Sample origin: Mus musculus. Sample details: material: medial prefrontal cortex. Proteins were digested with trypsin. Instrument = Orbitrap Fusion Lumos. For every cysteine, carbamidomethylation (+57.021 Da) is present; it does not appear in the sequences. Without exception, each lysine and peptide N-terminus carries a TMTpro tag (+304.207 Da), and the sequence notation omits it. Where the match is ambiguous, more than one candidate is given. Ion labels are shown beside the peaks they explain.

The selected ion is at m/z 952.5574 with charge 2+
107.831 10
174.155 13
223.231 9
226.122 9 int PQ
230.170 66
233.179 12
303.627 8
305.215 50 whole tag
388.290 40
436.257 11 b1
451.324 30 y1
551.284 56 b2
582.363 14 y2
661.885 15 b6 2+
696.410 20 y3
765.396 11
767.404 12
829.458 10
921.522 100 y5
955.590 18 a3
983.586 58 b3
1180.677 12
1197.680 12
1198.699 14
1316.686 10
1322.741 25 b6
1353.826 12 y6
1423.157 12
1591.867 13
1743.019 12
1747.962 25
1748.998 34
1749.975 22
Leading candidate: MDKPQNMK
Estimated confidence: almost certain
Competing matches: none in contention
Modified residues: only the fixed ones | Mass error: +8.5 ppm | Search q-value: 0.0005 | Residues the ladder does not order: P4-Q5